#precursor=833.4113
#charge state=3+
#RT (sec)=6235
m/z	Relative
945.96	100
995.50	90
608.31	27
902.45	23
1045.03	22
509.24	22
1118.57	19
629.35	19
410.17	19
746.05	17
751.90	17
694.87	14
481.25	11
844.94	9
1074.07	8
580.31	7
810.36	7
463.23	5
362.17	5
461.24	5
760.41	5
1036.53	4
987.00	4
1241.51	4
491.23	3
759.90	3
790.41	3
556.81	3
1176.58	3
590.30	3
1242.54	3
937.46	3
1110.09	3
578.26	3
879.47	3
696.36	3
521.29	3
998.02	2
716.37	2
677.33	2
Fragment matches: 629.35 y11^2, 694.87 y12^2 +M, 751.90 y13^2 +N, 844.94 y14^2 +W, 902.45 y15^2 +D, 945.96 y16^2 +S, 995.50 y17^2 +V, 1045.03 y18^2 +V, 1118.57 y19^2 +F, 746.05 y19^3, 410.17 b3 +FDF, 509.24 b4 +V, 608.31 b5 +V, 810.36 b7 +SD, 937.46 y16-NH3^2, 1036.53 y18-NH3^2, 491.23 b4-H2O, 590.30 b5-H2O, 677.33 b6-H2O, 481.25 a4, 580.31 a5, 362.17 internal DFV, 461.24 internal DFVV
Top candidate: FDFVVSDWNMPNMTGIDLLRK, 99%
Modifications: none
Precursor error: -0.5 ppm
Bond coverage: 9 of 20
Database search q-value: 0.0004
Neutral mass: 2497.212 Da
Residues whose order the peaks leave open: F1-D2, P11-K21

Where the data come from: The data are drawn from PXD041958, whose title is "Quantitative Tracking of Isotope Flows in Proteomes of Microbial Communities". Conditions of this sample: organism: acid mine drainage microbial community; material: biofilm; time: time point 0; setting: laboratory bioreactor, 40 °C, aerobic. The digest was prepared with trypsin. Run on LTQ Orbitrap Velos, fragmented with CID.